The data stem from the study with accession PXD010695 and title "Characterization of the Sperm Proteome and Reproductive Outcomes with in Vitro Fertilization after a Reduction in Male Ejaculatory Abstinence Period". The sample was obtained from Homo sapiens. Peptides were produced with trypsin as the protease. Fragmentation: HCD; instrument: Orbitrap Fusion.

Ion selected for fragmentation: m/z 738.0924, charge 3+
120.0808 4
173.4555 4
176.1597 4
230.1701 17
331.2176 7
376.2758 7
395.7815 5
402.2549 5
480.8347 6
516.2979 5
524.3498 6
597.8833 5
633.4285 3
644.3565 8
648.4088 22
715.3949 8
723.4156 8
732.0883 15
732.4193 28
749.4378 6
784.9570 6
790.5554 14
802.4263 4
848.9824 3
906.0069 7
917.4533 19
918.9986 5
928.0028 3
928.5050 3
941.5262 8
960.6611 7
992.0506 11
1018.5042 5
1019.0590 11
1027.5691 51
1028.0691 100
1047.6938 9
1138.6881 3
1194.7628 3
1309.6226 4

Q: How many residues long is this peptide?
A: Length: 15 residues.

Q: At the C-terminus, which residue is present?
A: Lysine, i.e. K.

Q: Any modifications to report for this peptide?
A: Yes, it bears a TMT 6/10/11-plex tag on the N-terminus, a TMT 6/10/11-plex tag on K14 and a TMT 6/10/11-plex tag on K15.

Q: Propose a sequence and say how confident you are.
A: [TMT6plex]-TANQASDTFSGIGK[TMT6plex]K[TMT6plex]
Chance of being right: 99%

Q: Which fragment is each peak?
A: 376.2758 y1 +K[TMT6plex]; 790.5554 y3 +GK[TMT6plex]; 395.7815 y3(2+); 960.6611 y5 +GI; 480.8347 y5(2+); 1047.6938 y6 +S; 524.3498 y6(2+); 1194.7628 y7 +F; 597.8833 y7(2+); 648.4088 y8(2+) +T; 749.4378 y10(2+) +SD; 784.9570 y11(2+) +A; 848.9824 y12(2+) +Q; 906.0069 y13(2+) +N; 941.5262 y14(2+) +A; 331.2176 b1 +[TMT6plex]-T; 402.2549 b2 +A; 516.2979 b3 +N; 644.3565 b4 +Q; 715.3949 b5 +A; 802.4263 b6 +S; 917.4533 b7 +D; 1018.5042 b8 +T; 1309.6226 b11 +FSG; 918.9986 b14(2+) +IGK[TMT6plex]; 732.0883 prec-18(3+); 732.4193 prec-17(3+); 120.0808 immonium F; 230.1701 whole tag

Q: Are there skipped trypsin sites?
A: 1, on the C-terminal side of K14.

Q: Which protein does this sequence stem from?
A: Adipogenesis regulatory factor (ADIRF, Q15847), residues 57 to 71.

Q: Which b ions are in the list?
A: b1, b2, b3, b4, b5, b6, b7, b8, b11 and b14.